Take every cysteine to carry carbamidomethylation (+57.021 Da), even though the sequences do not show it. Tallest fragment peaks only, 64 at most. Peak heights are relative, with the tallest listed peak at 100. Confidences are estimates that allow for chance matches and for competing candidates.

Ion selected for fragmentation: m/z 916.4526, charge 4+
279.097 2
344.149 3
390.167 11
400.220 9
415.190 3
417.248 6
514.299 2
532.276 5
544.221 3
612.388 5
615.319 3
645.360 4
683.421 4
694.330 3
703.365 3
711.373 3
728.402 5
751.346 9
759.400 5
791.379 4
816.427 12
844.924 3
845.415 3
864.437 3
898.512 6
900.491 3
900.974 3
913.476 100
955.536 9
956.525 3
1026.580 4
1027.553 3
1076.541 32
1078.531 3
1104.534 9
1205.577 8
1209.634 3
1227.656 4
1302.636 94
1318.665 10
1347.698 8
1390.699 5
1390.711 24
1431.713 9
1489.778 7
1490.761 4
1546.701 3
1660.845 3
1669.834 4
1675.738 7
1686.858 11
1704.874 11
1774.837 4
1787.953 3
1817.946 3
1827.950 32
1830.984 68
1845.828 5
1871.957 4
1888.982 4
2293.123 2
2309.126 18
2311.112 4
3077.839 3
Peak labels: 344.149 -> VED internal | 390.167 -> PEY internal | 400.220 -> y3-NH3 | 415.190 -> AVED internal | 417.248 -> y3 | 532.276 -> y4 | 612.388 -> b6 | 645.360 -> y5 | 683.421 -> b7 | 759.400 -> y6 | 816.427 -> y7 | 898.512 -> b10 | 900.491 -> b19-H2O++ | 900.974 -> b19-NH3++ | 913.476 -> y8 | 955.536 -> b11 | 956.525 -> b11 M+1 | 1026.580 -> b12 | 1076.541 -> y9 | 1078.531 -> y19-H2O++ | 1205.577 -> y10 | 1209.634 -> b14-H2O | 1227.656 -> b14 | 1302.636 -> y11 | 1390.711 -> b15 | 1489.778 -> b16 | 1490.761 -> b16 M+1 | 1546.701 -> y13 | 1675.738 -> y14 | 1686.858 -> b18-H2O | 1704.874 -> b18 | 1774.837 -> y15 | 1817.946 -> b19 | 1845.828 -> y16 | 1871.957 -> b20-NH3 | 1888.982 -> b20
Match: KGGVK(carb)VASGAGASNYVNTIAVEDEPEYPGNLDLER
Confidence in the match: 75%
Also possible: K(carb)GGVKVASGAGASNYVNTIAVEDEPEYPGNLDLER (15%); anything else (10%)

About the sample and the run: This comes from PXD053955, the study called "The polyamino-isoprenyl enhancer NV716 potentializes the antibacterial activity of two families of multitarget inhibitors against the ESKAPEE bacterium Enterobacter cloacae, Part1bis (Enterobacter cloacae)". Material from Enterobacter cloacae was analysed. Cells treated overnight with probe plus NV716 were bead-lysed, clicked to desthiobiotin-PEG3-azide and enriched on streptavidin. Proteins ran briefly into a NuPAGE gel and were trypsin digested. LC-MS/MS ran on a Q Exactive Plus with HCD, label-free quantification. The sample: strain: ATCC 23355; material: cell lysate; extract: streptavidin enrichment of click-labelled proteins. The digest was prepared with trypsin. Note that the instrument was Q Exactive Plus. The software merged each recognised isotope cluster into one peak at charge 1.